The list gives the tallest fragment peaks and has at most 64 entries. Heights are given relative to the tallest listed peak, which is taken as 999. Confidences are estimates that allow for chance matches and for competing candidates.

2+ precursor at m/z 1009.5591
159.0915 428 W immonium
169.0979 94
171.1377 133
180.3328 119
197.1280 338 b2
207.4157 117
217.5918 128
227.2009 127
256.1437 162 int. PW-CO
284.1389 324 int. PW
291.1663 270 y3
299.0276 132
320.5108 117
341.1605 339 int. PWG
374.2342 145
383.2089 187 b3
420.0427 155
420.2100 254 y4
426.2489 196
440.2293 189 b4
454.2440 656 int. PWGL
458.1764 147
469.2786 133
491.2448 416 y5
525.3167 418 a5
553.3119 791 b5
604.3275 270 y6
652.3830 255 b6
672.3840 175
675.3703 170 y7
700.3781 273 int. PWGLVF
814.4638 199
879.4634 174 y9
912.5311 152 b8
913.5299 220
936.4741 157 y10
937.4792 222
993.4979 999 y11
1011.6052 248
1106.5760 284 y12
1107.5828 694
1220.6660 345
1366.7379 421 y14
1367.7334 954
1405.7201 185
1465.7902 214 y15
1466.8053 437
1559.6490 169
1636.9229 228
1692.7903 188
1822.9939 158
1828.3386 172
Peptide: VPWGLVFLLGGGFALAEGSK (99%)
Modified residues: none; Chemical formula: C98H148N22O24; Calculated monoisotopic mass: 2017.1037 Da; Share of listed intensity explained: 56%; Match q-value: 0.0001; Protein: Protein I'm not dead yet (Indy, Q9VVT2); Taxon: Drosophila melanogaster; Order not shown by the fragments: V1-P2, F7-L8, G12-F13, G18-K20

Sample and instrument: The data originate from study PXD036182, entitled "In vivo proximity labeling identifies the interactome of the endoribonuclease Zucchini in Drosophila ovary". The sample was sourced from Drosophila melanogaster. Ovaries lysed in SDS, acetone precipitated, urea denatured, reduced, alkylated, trypsin digested; biotinylated peptides enriched on streptavidin beads and eluted with acetonitrile/TFA; label-free LC-MS/MS on Orbitrap Eclipse. Proteolytic enzyme: trypsin. Which instrument and fragmentation? Orbitrap Eclipse and HCD.